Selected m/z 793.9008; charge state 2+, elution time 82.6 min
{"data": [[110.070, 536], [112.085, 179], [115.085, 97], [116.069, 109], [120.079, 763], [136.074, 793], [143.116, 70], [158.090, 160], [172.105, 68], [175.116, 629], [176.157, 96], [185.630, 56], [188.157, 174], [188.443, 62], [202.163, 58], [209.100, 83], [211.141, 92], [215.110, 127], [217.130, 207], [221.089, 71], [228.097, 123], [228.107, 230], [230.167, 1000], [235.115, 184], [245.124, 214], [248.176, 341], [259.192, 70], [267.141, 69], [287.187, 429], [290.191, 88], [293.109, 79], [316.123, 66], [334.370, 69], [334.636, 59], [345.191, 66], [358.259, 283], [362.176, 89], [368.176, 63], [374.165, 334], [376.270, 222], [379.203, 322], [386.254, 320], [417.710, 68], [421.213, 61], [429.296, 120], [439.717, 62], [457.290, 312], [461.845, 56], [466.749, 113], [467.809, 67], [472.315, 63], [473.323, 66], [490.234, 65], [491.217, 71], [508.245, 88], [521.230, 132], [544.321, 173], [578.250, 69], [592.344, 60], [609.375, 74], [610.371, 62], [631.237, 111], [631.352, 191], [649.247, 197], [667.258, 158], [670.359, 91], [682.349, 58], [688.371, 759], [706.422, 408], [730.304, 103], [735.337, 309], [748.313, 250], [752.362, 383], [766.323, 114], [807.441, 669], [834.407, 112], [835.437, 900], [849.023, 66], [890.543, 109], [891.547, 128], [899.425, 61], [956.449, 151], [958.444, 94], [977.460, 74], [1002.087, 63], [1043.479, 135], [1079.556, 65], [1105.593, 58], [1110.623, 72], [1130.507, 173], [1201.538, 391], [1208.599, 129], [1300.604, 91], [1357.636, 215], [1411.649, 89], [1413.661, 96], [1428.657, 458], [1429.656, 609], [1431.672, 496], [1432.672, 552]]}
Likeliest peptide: [TMT6plex]-GVASSGFPFEFGR (confidence 0.99)
Elemental formula: C71[13C]4H108N17[15N]O20; Theoretical neutral mass: 1585.8092 Da; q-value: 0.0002; Species: Mus musculus; Residues whose order the peaks leave open: P8-F9, F11-G12
Identified fragments: 112.085: imm. R-NH3, 120.079: imm. F, 158.090: y1-NH3+, 175.116: y1+, 215.110: y2-NH3+, 230.167: tag ion, 259.192: a1+, 287.187: b1+, 358.259: a2+, 362.176: y3-NH3+, 374.165: internal PFE, 379.203: y3+, 386.254: b2+, 429.296: a3+, 457.290: b3+, 490.234: y4-H2O+, 491.217: y4-NH3+, 508.245: y4+, 521.230: internal FPFE, 544.321: b4+, 578.250: internal PFEFG, 631.352: b5+, 670.359: b6-H2O+, 688.371: b6+, 735.337: y6-NH3+, 752.362: y6+, 807.441: a7+, 835.437: b7+, 899.425: y7+, 956.449: y8+, 1043.479: y9+, 1079.556: b9+, 1130.507: y10+, 1201.538: y11+, 1208.599: b10+, 1300.604: y12+

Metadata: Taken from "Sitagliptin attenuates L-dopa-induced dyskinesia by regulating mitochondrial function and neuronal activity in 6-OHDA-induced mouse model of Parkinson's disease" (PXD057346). Sampled organism(s): Mus musculus. The sample: run type: fraction series; material: striatum; mixed conditions: vehicle + L-dopa and sitagliptin + L-dopa; fraction: fraction 11. The enzyme used for digestion was trypsin. The spectra come from Orbitrap Exploris 240, and fragmentation was by HCD.